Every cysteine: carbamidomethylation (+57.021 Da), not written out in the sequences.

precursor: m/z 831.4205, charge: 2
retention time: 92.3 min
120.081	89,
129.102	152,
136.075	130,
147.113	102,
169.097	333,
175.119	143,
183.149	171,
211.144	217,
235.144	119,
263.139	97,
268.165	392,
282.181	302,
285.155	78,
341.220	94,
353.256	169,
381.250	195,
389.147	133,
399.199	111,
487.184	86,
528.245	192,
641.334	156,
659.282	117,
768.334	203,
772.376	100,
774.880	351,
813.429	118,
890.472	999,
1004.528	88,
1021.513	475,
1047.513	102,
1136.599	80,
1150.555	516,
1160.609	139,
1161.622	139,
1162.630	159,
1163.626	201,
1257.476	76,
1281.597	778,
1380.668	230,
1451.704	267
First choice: IPAVMEMPYNEIVR (0.99)
Modifications: none; Monoisotopic mass: 1660.8317 Da; Cleavages seen: 8 of 13; Measured neutral mass: 1660.826 Da
Fragment ions: 136.08 immonium Y, 169.10 internal PA, 175.12 y1, 183.15 a2, 211.14 b2, 268.17 internal PAV, 282.18 b3, 353.26 a4, 381.25 b4, 528.25 internal PAVME, 641.33 b6, 772.38 b7, 774.88 y13^2, 890.47 y7, 1021.51 y8, 1150.56 y9, 1281.60 y10, 1380.67 y11, 1451.70 y12

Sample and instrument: Digestion enzyme: trypsin. MS instrument: Orbitrap Exploris 480 | fragmentation: HCD.